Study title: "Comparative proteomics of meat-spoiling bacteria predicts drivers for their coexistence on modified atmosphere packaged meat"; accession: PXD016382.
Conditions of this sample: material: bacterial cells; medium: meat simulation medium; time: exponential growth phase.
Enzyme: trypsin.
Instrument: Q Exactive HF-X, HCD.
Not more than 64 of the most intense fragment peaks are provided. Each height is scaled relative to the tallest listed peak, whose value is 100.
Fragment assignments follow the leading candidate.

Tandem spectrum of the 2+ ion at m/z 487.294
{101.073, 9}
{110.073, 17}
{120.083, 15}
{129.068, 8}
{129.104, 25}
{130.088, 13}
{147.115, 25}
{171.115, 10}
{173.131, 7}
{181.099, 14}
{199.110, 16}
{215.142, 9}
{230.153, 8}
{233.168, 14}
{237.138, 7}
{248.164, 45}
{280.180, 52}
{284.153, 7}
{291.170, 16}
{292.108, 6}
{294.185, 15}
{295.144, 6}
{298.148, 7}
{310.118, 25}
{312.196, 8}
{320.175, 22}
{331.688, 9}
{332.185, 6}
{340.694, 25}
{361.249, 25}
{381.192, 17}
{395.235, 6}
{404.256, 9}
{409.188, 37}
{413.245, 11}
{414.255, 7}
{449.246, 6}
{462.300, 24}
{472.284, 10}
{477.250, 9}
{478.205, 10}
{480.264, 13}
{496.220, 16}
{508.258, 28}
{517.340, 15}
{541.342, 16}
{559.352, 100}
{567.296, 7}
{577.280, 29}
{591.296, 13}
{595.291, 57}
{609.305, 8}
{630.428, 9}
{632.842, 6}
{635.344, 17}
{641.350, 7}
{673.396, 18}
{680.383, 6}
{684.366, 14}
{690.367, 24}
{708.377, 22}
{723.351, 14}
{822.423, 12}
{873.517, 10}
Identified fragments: [(101.073, "a2"), (129.068, "b2"), (129.104, "y1-H2O"), (130.088, "y1-NH3"), (147.115, "y1"), (291.170, "y3"), (404.256, "y4"), (414.255, "y8-H2O(2+)"), (517.340, "y5"), (630.428, "y6")]
Matches: {"GANTIIISGK": "fairly high"}
Formula: C42H76N12O14 | Theoretical neutral mass: 972.5604 Da | Bonds covered: 6 of 9 | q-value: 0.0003